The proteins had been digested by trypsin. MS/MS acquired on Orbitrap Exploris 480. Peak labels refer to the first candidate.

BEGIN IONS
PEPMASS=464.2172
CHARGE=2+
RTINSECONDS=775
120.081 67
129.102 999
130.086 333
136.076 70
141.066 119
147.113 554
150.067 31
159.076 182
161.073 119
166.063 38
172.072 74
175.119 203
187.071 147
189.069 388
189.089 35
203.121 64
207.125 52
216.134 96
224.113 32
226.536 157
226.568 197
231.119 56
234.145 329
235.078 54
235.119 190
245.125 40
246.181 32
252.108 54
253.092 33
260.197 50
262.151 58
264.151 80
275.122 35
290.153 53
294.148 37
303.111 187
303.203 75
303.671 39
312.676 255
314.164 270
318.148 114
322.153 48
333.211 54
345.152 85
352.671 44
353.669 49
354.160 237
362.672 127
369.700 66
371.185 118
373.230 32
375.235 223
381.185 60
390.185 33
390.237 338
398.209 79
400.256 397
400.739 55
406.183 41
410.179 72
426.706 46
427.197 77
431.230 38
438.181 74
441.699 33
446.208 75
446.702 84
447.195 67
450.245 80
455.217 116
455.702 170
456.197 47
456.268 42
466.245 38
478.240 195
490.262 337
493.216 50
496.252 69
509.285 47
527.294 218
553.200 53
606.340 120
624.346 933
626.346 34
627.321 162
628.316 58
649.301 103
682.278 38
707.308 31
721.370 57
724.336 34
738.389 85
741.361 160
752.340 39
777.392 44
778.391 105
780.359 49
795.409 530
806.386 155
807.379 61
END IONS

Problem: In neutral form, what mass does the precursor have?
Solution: Taking the proton mass 1.00728 off the m/z and then multiplying by 2 gives 926.420 Da.

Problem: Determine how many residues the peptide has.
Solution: Peptide length = 8 residues.

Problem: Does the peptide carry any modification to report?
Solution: No, there is none to report.

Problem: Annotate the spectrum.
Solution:
175.119 y1 +R
262.151 y2 +S
375.235 y3 +L
490.262 y4 +D
627.321 y5 +H
314.164 y5^2
741.361 y6 +N
371.185 y6^2
187.071 b2 +GE
553.200 b5 +NHD
245.125 y2-NH3
724.336 y6-NH3
362.672 y6-NH3^2
426.706 y7-H2O^2
427.197 y7-NH3^2
159.076 a2
455.217 p-H2O^2
455.702 p-NH3^2

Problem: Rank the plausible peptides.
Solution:
  GENHDLSR	99%
Probable second peptide in the scan: MGNPHSGVK [z=2] - y1 147.113, b2 189.069, y2 246.181, b3 303.111, y3 303.203, y4 390.237, y5 527.294, y6 624.346, y7 738.389, y8 795.409